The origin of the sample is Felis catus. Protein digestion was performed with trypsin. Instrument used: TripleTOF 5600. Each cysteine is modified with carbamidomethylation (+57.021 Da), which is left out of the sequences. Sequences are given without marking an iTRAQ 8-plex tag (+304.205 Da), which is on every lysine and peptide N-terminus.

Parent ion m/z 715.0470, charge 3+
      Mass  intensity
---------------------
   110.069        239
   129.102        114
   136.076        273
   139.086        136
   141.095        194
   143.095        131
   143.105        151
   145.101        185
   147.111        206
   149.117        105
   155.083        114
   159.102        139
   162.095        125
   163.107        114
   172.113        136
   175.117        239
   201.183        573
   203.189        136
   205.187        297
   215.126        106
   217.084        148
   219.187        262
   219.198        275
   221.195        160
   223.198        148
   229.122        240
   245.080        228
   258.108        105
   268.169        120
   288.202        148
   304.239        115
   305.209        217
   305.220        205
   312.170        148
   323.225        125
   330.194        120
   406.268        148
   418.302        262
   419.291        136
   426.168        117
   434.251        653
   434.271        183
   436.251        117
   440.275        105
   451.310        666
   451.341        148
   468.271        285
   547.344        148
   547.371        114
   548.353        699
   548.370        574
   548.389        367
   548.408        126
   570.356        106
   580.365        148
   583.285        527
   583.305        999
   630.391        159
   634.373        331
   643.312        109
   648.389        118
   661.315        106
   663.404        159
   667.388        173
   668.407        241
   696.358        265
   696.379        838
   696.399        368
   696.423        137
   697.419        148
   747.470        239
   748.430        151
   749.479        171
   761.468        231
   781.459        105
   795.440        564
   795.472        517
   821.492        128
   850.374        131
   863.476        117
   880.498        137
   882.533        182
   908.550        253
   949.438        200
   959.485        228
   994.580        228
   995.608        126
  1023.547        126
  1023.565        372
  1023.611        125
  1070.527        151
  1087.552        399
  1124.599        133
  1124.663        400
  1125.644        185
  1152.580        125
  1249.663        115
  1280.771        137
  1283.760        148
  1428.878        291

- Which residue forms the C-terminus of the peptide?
  Lysine, K.

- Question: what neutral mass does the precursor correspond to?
  2142.119 Da, found by subtracting 1.00728 from the m/z and multiplying the difference by 3.

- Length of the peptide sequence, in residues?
  It contains 13 residues.

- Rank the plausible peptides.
  YDLVLDEQAEDPK
Estimated confidence: firm
Runners-up: n/a

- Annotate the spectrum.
  y1 at 451.31, y2 at 548.37, y3 at 663.40, y5 at 863.48, b1 at 468.27, b2 at 583.31, b3 at 696.38, b4 at 795.44, b5 at 908.55, b6 at 1023.57, a1 at 440.28, immonium Y at 136.08

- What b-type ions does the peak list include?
  b1, b2, b3, b4, b5 and b6.

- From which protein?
  Peptidyl-prolyl cis-trans isomerase (PPIL4, A0ABI7XHB1), residues 438 to 450.